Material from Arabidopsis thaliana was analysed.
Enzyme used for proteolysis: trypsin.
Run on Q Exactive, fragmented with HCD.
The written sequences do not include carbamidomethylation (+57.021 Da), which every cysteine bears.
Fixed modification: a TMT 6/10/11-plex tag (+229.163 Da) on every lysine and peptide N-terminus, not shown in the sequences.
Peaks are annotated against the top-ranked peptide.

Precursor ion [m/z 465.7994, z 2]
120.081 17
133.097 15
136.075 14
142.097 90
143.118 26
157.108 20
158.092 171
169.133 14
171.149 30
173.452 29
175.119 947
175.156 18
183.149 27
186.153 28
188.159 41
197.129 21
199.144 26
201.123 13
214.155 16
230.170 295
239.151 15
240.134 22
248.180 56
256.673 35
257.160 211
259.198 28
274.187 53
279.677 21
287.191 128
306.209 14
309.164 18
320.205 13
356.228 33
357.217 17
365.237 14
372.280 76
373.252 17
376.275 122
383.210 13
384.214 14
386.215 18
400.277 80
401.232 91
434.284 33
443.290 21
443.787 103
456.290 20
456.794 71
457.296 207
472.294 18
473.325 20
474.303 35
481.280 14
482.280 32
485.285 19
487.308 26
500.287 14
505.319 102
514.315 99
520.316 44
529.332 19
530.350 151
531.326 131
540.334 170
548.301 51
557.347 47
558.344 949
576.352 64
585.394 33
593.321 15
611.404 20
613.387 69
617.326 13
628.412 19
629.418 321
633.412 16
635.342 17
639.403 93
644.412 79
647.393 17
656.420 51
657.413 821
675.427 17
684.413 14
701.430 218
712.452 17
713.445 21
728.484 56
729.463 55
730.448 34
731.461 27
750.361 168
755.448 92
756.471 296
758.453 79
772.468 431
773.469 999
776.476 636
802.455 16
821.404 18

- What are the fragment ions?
  y1	175.119
y2	274.187
y3	373.252
y4	474.303
y5	531.326
y6	644.412
b1	287.191
b2	400.277
b3	457.296
b4	558.344
b5	657.413
y1-18	157.108
y1-17	158.092
y2-17	257.160
y3-17	356.228
y4-18	456.290
b4-18	540.334
b5-18	639.403
a1	259.198
a2	372.280
a4	530.350
a5	629.418
precursor-18^2+	456.794
VV-28 internal	171.149
VV internal	199.144
TV internal	201.123
tag ion	230.170

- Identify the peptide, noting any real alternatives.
  1) GLGTVVR - 99%

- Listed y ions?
  y1, y2, y3, y4, y5 and y6.

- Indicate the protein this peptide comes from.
  Ribonuclease TUDOR 2 (TSN2, Q9FLT0), residues 515 to 521; it is shared, with other genes numbering 1.

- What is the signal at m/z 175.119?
  That peak, m/z 175.119, is y1: the last residue (R), charge 1+.

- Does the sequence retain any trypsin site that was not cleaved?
  No, none.